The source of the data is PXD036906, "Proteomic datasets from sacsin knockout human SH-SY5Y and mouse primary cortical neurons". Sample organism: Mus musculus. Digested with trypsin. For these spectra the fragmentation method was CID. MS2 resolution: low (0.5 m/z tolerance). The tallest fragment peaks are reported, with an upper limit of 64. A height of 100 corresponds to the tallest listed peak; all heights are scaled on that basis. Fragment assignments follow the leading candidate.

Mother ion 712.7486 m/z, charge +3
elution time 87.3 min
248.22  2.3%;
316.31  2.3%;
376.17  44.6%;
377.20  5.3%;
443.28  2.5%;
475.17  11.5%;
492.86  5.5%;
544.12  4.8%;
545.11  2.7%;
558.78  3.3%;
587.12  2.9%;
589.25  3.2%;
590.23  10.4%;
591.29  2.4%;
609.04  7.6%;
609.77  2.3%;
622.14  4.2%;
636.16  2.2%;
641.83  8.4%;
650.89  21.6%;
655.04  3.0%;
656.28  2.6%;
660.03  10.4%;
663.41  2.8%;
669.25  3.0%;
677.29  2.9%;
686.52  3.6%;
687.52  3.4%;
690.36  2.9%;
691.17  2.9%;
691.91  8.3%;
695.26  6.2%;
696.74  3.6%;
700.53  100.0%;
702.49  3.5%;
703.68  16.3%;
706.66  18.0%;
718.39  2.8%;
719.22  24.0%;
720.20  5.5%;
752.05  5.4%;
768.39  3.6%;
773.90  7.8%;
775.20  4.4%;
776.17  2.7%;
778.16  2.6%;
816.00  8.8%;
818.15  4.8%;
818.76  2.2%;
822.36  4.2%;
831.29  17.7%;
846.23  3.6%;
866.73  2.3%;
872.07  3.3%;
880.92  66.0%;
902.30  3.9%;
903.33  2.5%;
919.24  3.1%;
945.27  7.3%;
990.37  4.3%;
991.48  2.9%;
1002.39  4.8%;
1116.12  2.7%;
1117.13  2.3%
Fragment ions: 376.17 = y1 | 475.17 = y2 | 590.23 = y3 | 719.22 = y4 | 589.25 = b3 | 660.03 = b11²⁺ | 831.29 = b14²⁺ | 880.92 = b15²⁺ | 902.30 = y6-NH3 | 650.89 = b11-H2O²⁺ | 700.53 = b12-H2O²⁺ | 706.66 = parent-H2O³⁺ | 377.20 = y1 13C | 591.29 = y3 13C | 720.20 = y4 13C
Best candidate: [TMT6plex]-IFVGGLSVNTTVEDVK[TMT6plex], probability 99%
Modifications: a TMT 6/10/11-plex tag on the N-terminus and a TMT 6/10/11-plex tag on K16
Theoretical neutral mass: 2135.2244 Da
Matched intensity: 63%
Cleavages seen: 6 of 15
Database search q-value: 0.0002
Protein: RNA-binding protein Musashi homolog 1 (Msi1, Q61474)
Residues: 111-126
Species: Mus musculus
Measured neutral mass: 2135.224 Da
Order not shown by the fragments: I1-V3, G4-T11